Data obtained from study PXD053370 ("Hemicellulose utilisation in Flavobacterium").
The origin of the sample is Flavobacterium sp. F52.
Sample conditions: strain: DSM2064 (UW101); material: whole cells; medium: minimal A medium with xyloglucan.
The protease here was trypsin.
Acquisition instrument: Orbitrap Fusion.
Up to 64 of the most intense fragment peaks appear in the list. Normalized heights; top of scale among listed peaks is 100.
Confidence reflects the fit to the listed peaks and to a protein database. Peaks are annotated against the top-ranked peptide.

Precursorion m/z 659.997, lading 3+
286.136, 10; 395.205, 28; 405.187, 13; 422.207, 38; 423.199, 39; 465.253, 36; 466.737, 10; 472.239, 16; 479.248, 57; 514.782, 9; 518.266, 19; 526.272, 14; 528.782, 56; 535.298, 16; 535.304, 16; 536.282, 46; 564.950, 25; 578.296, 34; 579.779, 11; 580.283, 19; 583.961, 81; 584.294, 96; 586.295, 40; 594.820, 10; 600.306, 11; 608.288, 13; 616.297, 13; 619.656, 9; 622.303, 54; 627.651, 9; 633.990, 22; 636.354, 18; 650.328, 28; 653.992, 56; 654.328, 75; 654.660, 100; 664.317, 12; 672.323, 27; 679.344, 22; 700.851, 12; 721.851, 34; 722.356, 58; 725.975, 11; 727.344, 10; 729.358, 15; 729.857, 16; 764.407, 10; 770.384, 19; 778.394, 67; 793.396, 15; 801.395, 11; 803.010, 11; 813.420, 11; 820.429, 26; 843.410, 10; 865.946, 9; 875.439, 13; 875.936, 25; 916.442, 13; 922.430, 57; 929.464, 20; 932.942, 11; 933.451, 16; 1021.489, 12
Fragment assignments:
y(5) 578.30
y(6) +T 679.34
y(8) +DQ 922.43
y(9) +V 1021.49
y(10)++ +H 579.78
y(11)++ +G 608.29
y(12)++ +Q 672.32
y(13)++ +V 721.85
y(14)++ +I 778.39
y(15)+++ +H 564.95
y(16)++ +G 875.44
y(16)+++ 583.96
y(17)++ +D 932.94
y(17)+++ 622.30
b(3) +LDG 286.14
b(4) +H 423.20
b(5) +I 536.28
b(8) +VQG 820.43
b(9)++ +H 479.25
b(10)++ +V 528.78
b(11)++ +D 586.30
b(12)++ +Q 650.33
b(13)++ +T 700.85
b(14)++ +G 729.36
b(17)++ +TC[Carbamidomethyl]I 916.44
y(7)-H2O++ 395.21
b(4)-H2O 405.19
b(5)-H2O 518.27
precursor-H2O+++ 653.99
precursor-NH3+++ 654.33
y(16)+++ iso1 584.29
precursor-NH3+++ iso1 654.66
y(13)++ iso1 722.36
b(14)++ iso1 729.86
y(16)++ iso1 875.94
y(17)++ iso1 933.45
Sequence: LDGHIVQGHVDQTGTC[Carbamidomethyl]IK, very strong
PTMs: carbamidomethylation on C16
Formula: C83H136N26O28S
Theoretical neutral mass: 1976.9738 Da
Intensity explained: 76%
Backbone bonds with an ion: 15 of 17
Order taken from the database: T15-I17